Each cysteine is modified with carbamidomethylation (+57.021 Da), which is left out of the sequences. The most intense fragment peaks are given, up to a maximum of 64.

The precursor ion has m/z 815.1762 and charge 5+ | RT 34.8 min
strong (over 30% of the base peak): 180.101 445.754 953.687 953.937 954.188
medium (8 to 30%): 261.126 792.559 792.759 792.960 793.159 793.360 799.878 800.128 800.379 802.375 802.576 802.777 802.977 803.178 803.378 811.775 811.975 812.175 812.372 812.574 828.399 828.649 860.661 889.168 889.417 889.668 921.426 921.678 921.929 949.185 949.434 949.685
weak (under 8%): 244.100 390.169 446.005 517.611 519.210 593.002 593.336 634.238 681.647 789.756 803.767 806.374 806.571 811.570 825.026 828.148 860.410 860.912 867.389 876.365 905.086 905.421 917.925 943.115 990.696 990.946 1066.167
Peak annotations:
m/z 867.389: y21³⁺
m/z 905.086: y22³⁺
m/z 1066.167: y26³⁺
m/z 792.559: y32⁵⁺
m/z 261.126: b2
m/z 390.169: b3
m/z 519.210: b4
m/z 634.238: b5
m/z 876.365: b7
m/z 802.375: p-CH4SO⁵⁺
m/z 811.570: p-H2O⁵⁺
m/z 811.775: p-NH3⁵⁺
m/z 792.759: y32⁵⁺ isotope
m/z 792.960: y32⁵⁺ 2nd isotope
m/z 793.159: y32⁵⁺ 3rd isotope
m/z 802.576: p-CH4SO⁵⁺ isotope
m/z 802.777: p-CH4SO⁵⁺ 2nd isotope
m/z 802.977: p-CH4SO⁵⁺ 3rd isotope
m/z 811.975: p-NH3⁵⁺ isotope
m/z 812.175: p-NH3⁵⁺ 2nd isotope
m/z 812.372: p-NH3⁵⁺ 3rd isotope
m/z 905.421: y22³⁺ isotope
Hits: {"LM[Oxidation]EEDELPSWIIKDDAEVERLTCEEEEEKMFGR": "low"}
Observed mass: 4070.845 Da

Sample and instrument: Species sampled: Homo sapiens. Experimental condition: clinical group: histologically normal; time: fetal; material: ovary; extract: basic reversed-phase peptide fractionation; method: basic reversed-phase fractionation, LTQ Orbitrap Velos; fraction: 06. Peptides were generated by digestion with trypsin. Fragmented by HCD.